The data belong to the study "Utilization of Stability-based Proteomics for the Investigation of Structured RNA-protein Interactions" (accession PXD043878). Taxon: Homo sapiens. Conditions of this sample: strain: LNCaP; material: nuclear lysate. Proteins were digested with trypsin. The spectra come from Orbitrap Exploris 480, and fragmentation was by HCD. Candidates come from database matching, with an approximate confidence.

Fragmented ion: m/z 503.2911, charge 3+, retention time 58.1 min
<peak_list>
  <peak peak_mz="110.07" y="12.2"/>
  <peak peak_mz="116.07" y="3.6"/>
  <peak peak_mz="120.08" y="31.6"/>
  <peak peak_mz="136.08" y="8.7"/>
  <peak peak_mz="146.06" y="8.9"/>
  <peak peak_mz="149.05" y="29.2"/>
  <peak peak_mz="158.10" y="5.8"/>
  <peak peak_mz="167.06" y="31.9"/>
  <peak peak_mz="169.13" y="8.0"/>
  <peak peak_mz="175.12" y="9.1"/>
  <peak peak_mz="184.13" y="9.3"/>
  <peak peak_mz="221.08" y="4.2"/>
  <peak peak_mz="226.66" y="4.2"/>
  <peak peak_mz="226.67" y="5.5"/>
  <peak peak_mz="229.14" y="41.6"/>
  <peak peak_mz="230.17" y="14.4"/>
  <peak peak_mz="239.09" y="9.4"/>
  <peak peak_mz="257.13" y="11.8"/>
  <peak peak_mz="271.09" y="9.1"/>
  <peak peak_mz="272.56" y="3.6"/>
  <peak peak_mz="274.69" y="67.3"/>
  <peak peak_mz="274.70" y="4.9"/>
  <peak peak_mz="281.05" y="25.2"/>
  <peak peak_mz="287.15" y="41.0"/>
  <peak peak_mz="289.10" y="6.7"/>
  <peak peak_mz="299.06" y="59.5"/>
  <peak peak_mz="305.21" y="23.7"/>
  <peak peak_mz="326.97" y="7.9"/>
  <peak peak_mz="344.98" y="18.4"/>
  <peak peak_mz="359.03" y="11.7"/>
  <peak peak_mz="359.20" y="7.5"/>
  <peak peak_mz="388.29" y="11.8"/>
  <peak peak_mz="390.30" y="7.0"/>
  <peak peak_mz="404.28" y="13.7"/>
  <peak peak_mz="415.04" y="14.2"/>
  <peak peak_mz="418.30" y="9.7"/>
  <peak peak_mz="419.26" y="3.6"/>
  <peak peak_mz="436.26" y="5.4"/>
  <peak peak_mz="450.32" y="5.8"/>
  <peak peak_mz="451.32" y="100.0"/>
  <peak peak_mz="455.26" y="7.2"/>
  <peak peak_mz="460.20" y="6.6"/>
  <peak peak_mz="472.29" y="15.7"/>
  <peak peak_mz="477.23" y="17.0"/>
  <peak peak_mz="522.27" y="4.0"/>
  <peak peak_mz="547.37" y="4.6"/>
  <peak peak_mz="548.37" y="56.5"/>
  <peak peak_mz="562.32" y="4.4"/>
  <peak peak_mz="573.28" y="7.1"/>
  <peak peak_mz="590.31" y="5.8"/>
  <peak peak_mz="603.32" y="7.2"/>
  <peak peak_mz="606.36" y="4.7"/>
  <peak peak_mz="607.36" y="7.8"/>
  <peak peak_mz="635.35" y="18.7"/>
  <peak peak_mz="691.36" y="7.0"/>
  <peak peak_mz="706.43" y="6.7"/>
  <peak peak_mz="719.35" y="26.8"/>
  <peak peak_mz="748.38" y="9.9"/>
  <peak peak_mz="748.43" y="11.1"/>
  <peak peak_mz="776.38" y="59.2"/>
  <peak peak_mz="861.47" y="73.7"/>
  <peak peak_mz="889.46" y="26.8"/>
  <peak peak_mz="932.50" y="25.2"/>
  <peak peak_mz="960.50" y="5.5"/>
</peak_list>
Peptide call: (ac)-MFRIEGLAPK(tmtpro) (0.99)
Modified residues: acetylation on the N-terminus and a TMTpro tag on K10 | Elemental formula: C63[13C]7H115N15[15N]2O17S | Monoisotopic mass: 1506.8553 Da | Mass error: -2.5 ppm | Share of listed intensity explained: 50% | Bond coverage: 7 of 9 | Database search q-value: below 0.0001 | Source protein: Mitochondrial import receptor subunit TOM5 homolog (TOMM5, Q8N4H5) | Neutral mass: 1506.851 Da | Order not fixed by the main ion series: M1-R3
Peak assignments:
451.32	y1
548.37	y2
274.69	y2(2+)
477.23	b3
590.31	b4
719.35	b5
776.38	b6
889.46	b7
960.50	b8
460.20	b3-NH3
573.28	b4-NH3
146.06	a1
562.32	a4
691.36	a5
748.38	a6
861.47	a7
932.50	a8
120.08	F immonium
305.21	cleaved tag